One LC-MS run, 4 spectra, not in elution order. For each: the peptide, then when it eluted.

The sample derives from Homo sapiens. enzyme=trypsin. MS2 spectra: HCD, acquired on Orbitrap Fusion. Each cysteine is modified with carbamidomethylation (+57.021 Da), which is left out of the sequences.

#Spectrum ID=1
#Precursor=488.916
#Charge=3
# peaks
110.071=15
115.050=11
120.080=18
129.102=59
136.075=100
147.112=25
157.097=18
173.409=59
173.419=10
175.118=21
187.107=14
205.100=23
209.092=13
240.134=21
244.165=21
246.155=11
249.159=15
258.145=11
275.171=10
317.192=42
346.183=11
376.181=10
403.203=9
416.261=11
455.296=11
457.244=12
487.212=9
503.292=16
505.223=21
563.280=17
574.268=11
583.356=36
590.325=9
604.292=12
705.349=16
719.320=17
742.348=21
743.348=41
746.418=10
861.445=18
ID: EPLYEKDSSVAAR (0.99)
Fragment annotation: imm(Y) at 136.075, y1 at 175.118, b2-H2O at 209.092, internal-SVA-H2O at 240.134, y2 at 246.155, internal-SVA at 258.145, y3 at 317.192, y4 at 416.261, y5 at 503.292, y10++ at 563.280, y6 at 590.325, y7 at 705.349
RT: 43.7 min

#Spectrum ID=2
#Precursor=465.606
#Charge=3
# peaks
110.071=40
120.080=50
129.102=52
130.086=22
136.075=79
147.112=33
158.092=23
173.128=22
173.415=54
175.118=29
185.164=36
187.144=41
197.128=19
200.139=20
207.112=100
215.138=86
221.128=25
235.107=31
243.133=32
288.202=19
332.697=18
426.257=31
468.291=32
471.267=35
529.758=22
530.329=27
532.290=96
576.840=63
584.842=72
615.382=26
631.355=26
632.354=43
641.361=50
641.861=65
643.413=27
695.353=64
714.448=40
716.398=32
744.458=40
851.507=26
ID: LETSLHVLNQIK (0.99)
Fragment annotation: imm(H) at 110.071, y1-H2O at 129.102, y1-NH3 at 130.086, y1 at 147.112, a2 at 215.138, b2 at 243.133, y7++ at 426.257, y10++ at 576.840, y5 at 615.382, y11-H2O++ at 632.354, y11++ at 641.361, y11++ isotope at 641.861, y6 at 714.448, y7 at 851.507
RT: 74.5 min

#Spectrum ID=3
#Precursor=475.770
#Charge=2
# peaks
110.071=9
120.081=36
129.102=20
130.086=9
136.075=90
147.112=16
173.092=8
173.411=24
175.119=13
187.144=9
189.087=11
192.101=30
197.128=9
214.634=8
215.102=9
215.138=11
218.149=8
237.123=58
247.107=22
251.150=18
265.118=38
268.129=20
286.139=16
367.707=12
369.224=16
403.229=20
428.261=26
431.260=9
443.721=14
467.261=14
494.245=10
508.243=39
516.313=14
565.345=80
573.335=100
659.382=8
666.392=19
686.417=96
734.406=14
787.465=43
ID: YTIGLGQAK (0.99)
Fragment annotation: y1-H2O at 129.102, y1-NH3 at 130.086, imm(Y) at 136.075, y1 at 147.112, internal-TI-CO at 187.144, internal-TI-H2O at 197.128, internal-TI at 215.138, y2 at 218.149, a2 at 237.123, b2-H2O at 247.107, b2 at 265.118, y4 at 403.229, y5 at 516.313, y6 at 573.335, y7 at 686.417, y8 at 787.465
RT: 60.2 min

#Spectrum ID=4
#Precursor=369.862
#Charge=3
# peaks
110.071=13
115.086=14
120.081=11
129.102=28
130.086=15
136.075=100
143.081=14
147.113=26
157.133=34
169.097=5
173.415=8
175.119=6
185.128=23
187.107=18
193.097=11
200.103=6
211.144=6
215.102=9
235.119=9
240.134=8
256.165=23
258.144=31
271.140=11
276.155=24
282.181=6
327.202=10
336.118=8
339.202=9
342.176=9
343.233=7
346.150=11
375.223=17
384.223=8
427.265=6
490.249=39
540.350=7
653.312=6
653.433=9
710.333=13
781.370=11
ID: ALAAAGYDVEK (0.99)
Fragment annotation: internal-AA-CO at 115.086, y1-H2O at 129.102, y1-NH3 at 130.086, imm(Y) at 136.075, internal-AA at 143.081, y1 at 147.113, a2 at 157.133, b2 at 185.128, internal-DV-CO at 187.107, internal-AAG at 200.103, internal-DV at 215.102, b3 at 256.165, y2-H2O at 258.144, internal-AAAG at 271.140, y2 at 276.155, b4 at 327.202, internal-GYD at 336.118, y3 at 375.223, y4 at 490.249, y5 at 653.312, y6 at 710.333, y7 at 781.370
RT: 55.1 min